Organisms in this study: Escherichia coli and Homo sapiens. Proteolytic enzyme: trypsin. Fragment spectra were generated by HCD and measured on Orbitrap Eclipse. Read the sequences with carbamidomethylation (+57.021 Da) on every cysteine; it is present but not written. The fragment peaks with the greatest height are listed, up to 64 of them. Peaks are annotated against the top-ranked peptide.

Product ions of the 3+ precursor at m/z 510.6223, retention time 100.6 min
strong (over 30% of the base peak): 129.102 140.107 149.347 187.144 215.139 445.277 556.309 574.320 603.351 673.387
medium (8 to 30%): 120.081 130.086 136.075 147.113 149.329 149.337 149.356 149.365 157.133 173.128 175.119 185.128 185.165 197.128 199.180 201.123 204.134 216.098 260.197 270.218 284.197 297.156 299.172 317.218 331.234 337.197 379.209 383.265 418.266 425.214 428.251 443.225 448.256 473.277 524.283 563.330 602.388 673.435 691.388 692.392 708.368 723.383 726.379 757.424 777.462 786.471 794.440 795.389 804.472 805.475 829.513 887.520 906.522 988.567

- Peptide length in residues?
  Residues: 14.

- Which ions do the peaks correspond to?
  y_1 +K at 147.113; y_2 +K(prop) at 331.234; y_3 +N at 445.277; y_4 +E at 574.320; y_5 +V at 673.387; y_5++ at 337.197; y_6 +L at 786.471; y_7 +T at 887.520; y_8 +T at 988.567; b_5 at 443.225; y_1-H2O at 129.102; y_1-NH3 at 130.086; y_3-NH3 at 428.251; y_4-H2O at 556.309; y_12-H2O++ at 692.392; b_5-H2O at 425.214; b_6-H2O at 524.283; b_8-H2O at 726.379

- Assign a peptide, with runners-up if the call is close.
  AGVNTVTTLVENK(prop)K (highly likely)